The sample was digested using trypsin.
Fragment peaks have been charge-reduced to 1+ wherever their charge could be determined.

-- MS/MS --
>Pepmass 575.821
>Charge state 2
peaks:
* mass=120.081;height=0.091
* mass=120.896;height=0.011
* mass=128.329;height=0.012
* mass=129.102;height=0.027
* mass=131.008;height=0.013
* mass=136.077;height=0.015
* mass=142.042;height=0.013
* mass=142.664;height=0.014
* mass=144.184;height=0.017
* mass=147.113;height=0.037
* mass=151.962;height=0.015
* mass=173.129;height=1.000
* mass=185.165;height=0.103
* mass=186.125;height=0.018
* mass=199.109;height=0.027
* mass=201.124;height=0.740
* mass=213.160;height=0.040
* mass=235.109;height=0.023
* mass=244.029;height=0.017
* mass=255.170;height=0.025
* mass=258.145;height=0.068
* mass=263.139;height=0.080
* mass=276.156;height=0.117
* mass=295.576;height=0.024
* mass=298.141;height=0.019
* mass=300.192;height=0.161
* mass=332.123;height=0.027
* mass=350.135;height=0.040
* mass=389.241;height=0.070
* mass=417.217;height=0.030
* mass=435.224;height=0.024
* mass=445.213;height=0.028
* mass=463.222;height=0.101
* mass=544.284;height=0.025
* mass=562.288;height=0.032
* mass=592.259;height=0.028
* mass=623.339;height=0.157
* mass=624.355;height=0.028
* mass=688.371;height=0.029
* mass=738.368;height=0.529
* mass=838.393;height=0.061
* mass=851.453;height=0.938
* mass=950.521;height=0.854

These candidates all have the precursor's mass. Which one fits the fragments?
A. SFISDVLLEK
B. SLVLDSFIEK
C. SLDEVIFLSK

Select B (SLVLDSFIEK). Compare the matched b and y ions: 5 for A, 9 for B and 3 for C.

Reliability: high, 99%
Interpreted peaks: 120.081 is imm. F; 129.102 is y1-H2O; 147.113 is y1; 173.129 is a2; 185.165 is int. LV-CO; 201.124 is b2; 213.160 is int. LV; 235.109 is int. SF; 258.145 is y2-H2O; 276.156 is y2; 300.192 is b3; 332.123 is int. DSF-H2O; 350.135 is int. DSF; 389.241 is y3; 463.222 is int. LDSF; 623.339 is y5; 738.368 is y6; 851.453 is y7; 950.521 is y8